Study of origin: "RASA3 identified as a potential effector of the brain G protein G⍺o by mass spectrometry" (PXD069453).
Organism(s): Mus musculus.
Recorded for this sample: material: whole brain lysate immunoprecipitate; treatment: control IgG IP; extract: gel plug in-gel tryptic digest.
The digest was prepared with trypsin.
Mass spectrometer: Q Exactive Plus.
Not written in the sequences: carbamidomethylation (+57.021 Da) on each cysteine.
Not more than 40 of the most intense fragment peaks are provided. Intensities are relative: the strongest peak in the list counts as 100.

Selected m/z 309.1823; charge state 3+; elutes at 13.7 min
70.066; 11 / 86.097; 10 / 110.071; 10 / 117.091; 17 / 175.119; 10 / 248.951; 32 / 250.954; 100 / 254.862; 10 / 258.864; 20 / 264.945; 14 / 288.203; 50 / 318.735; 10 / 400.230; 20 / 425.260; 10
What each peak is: 175.119 -> y1 +R | 288.203 -> y2 +I | 425.260 -> y3 +H | 400.230 -> b3 +RKD | 86.097 -> Imm-L/I | 110.071 -> Imm-H
Possible sequences:
  RKDTHIR: secure
Chemical formula: C38H68N16O11; Monoisotopic mass: 924.5253 Da; Mass error: -0.3 ppm; Explained intensity: 34%; Backbone bonds with an ion: 4 of 6; Precursor neutral mass: 924.525 Da